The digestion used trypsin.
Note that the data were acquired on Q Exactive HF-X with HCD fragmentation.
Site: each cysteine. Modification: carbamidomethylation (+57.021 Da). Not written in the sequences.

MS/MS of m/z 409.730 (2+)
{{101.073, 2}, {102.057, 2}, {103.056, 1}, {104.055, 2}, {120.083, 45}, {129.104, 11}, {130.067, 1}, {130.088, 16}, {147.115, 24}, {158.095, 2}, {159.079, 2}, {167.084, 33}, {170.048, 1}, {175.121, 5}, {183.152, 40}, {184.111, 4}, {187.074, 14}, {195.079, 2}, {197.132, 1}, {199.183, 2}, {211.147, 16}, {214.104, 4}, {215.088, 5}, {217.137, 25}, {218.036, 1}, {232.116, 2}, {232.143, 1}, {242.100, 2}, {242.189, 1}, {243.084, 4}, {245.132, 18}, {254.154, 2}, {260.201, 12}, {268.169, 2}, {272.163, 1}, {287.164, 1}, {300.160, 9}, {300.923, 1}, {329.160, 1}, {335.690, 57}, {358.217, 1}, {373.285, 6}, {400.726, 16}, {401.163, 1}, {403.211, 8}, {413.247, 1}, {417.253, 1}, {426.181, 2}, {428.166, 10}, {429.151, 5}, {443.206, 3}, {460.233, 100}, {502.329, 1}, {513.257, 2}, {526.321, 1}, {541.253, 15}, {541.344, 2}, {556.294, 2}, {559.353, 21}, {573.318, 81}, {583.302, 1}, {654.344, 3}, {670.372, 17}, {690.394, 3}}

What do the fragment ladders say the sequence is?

The precursor appears at m/z 409.730 with charge 2+; its neutral mass is 817.445 Da.

y series read C-terminus first; origin at water plus a proton (19.018):
y1 147.115: +128.097 = K
y2 260.201: +113.086 = L/I
y3 373.285: +113.084 = L/I
y4 502.329: +129.044 = E
y5 559.353: +57.024 = G
y6 690.394: +131.041 = M
From the last y ion to the intact peptide (MH+): 128.06 = Q

The spectrum is assigned to QMGEIIK, calculated mass 817.437 Da. Caveat: nothing in these steps tells L from I.

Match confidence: 0.99
Fragment ions:
* 101.073 = a1
* 102.057 = Imm-E
* 104.055 = Imm-M
* 129.104 = y1-H2O
* 130.088 = y1-NH3
* 147.115 = y1
* 232.116 = a2
* 242.100 = b2-H2O
* 242.189 = y2-H2O
* 243.084 = b2-NH3
* 260.201 = y2
* 300.160 = internal GEI
* 373.285 = y3
* 400.726 = precursor-H2O++
* 413.247 = internal GEII
* 428.166 = b4-H2O
* 429.151 = b4-NH3
* 502.329 = y4
* 541.253 = b5-H2O
* 541.344 = y5-H2O
* 559.353 = y5
* 654.344 = b6-H2O
* 690.394 = y6
Likely also present: FPLGGNGR, 2+, precursor 409.23. Ions: y1 175.121, y2 232.143, b2 245.132, b3 358.217, y4 403.211, y5 460.233, y6 573.318, y7 670.372